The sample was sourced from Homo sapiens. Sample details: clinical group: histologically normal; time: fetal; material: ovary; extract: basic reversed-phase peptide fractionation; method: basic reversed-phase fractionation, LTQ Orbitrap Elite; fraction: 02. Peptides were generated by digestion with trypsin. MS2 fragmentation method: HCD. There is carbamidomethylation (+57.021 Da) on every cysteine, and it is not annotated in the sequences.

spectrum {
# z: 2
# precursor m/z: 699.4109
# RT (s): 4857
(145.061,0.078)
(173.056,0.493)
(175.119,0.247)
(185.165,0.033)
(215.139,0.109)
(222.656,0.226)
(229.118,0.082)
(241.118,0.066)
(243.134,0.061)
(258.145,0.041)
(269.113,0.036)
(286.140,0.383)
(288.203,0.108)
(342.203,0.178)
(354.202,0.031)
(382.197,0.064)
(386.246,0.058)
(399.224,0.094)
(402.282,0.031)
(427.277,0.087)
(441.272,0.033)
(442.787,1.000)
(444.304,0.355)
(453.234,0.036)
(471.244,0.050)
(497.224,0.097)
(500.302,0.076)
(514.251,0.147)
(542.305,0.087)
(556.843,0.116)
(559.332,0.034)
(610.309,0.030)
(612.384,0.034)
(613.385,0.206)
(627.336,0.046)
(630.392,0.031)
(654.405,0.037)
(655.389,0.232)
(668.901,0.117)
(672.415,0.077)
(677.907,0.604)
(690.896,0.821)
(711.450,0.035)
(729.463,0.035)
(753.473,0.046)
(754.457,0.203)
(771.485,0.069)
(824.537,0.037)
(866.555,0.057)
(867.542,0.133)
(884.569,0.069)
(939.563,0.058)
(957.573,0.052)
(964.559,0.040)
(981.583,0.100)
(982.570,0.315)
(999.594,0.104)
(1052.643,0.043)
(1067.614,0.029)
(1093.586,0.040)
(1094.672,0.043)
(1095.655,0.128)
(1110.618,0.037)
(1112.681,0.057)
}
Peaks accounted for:
a1+: 145.061
b1+: 173.056
y1+: 175.119
int. ID: 229.118
a2+: 258.145
b2+: 286.140
y2+: 288.203
int. IID: 342.203
y6++: 386.246
b3+: 399.224
y3-NH3+: 427.277
int. IDLV: 441.272
y7++: 442.787
y3+: 444.304
y8++: 500.302
b4+: 514.251
y4-NH3+: 542.305
y9++: 556.843
y4+: 559.332
y10++: 613.385
b5+: 627.336
y5-H2O+: 654.405
y5-NH3+: 655.389
y5+: 672.415
p-NH3++: 690.896
y6-H2O+: 753.473
y6-NH3+: 754.457
y6+: 771.485
y7-H2O+: 866.555
y7-NH3+: 867.542
y7+: 884.569
y8-H2O+: 981.583
y8-NH3+: 982.570
y8+: 999.594
b9-NH3+: 1093.586
y9-H2O+: 1094.672
y9-NH3+: 1095.655
b9+: 1110.618
y9+: 1112.681
Peptide call: [Carbamyl]-EIIDLVLDRIR (confidence 0.99)
Precursor mass error: +2.5 ppm; Matched intensity: 77%; Precursor neutral mass: 1396.807 Da